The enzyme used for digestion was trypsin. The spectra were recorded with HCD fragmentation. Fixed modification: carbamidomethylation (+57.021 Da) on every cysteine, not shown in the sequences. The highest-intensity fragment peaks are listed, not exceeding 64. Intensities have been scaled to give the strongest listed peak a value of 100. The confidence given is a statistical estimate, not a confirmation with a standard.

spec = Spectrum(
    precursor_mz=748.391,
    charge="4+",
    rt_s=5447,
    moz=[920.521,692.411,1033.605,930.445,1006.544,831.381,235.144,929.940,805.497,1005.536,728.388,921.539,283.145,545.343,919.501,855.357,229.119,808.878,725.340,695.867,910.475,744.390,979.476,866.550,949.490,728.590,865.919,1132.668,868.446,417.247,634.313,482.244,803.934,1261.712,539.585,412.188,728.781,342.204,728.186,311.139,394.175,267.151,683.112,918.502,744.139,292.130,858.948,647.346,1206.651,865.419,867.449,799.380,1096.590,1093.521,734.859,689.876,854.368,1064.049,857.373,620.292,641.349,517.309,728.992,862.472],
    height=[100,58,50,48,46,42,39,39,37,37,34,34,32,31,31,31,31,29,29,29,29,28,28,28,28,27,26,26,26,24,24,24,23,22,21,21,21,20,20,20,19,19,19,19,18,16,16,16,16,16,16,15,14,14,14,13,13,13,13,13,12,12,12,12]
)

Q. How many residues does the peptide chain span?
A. Peptide length = 25 residues.

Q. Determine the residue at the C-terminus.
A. R, arginine.

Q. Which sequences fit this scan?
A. YVKNTHATTHNAYDLEVIDIFKIER (0.99)

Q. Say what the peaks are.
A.
229.12  int DL
235.14  a2+
342.20  int LEV
417.25  y3+
517.31  y8++
539.59  b14+++
545.34  y4+
620.29  b16+++
634.31  b11++
692.41  y5+
744.14  precursor-NH3++++
744.39  precursor-NH3++++ iso1
805.50  y6+
808.88  b14++
862.47  y14++
865.42  b15++
865.92  b15++ iso1
867.45  y22+++
910.48  y15-H2O++
919.50  y15++
920.52  y7+
929.94  b16++
930.45  b16++ iso1
979.48  b17++
1033.61  y8+
1093.52  b19++
1132.67  y9+
1261.71  y10+

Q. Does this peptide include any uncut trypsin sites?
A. The number of missed sites is 2: after K3 and K22.

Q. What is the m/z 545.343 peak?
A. That's y4+ at m/z 545.343, in other words the last 4 residues (KIER), charge 1+.